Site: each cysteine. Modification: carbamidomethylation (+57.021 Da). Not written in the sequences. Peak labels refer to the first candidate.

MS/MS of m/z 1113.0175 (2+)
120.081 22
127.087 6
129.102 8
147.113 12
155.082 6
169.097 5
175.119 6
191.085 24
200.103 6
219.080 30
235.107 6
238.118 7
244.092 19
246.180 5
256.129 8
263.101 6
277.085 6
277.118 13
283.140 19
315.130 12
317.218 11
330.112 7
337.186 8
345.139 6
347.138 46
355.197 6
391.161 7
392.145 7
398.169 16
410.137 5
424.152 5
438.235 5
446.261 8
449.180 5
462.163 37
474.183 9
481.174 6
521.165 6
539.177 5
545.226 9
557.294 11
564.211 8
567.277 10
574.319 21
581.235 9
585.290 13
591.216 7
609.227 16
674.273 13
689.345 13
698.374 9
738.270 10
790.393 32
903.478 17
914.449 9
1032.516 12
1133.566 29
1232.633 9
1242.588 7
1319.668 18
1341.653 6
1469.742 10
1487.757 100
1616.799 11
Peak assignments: y1 +K 147.113 | y2 +V 246.180 | y3 +A 317.218 | y4 +E 446.261 | y5 +Q 574.319 | y6 +D 689.345 | y7 +T 790.393 | y8 +I 903.478 | y9 +E 1032.516 | y10 +T 1133.566 | y11 +V 1232.633 | y12 +S 1319.668 | y14 +PA 1487.757 | y15 +E 1616.799 | b2 +M(+15.99)A 219.080 | b3 +Q 347.138 | b4 +D 462.163 | b5 +F 609.227 | b6 +E 738.270 | y1-H2O 129.102 | y5-NH3 557.294 | y14-H2O 1469.742 | b2-CH4SO 155.082 | b3-CH4SO 283.140 | b3-NH3 330.112 | b4-CH4SO 398.169 | b5-H2O 591.216 | b6-CH4SO 674.273 | a2 191.085 | a5 581.235 | internal PA 169.097 | internal AQ 200.103 | internal DF-CO 235.107 | internal PAS-H2O 238.118 | internal QD 244.092 | internal PAS 256.129 | internal DF 263.101 | internal FE 277.118 | internal AQD 315.130 | internal TDQ 345.139 | internal PASV 355.197 | internal QDF 391.161 | internal DFE 392.145 | internal TDQE 474.183 | internal PASVTE 585.290 | imm. F 120.081
Proposed sequence: M(+15.99)AQDFEPASVTEITDQEAVK
Posterior probability: 0.99
PTMs: oxidation on M1; Mass error: -0.0 ppm; Bonds covered: 17 of 19; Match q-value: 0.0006; Observed mass: 2224.020 Da; Order not shown by the fragments: M1-A2, P7-A8

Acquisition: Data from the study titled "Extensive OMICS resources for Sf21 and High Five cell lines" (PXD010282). The study covers Spodoptera frugiperda and Trichoplusia ni. Recorded for this sample: strain: Sf21; material: cells; extract: tryptic peptides, high pH reversed-phase prefractionated; method: MaxQuant Andromeda peak list, HCD FTMS. Cleaved with trypsin. Fragment peaks have been charge-reduced to 1+ wherever their charge could be determined.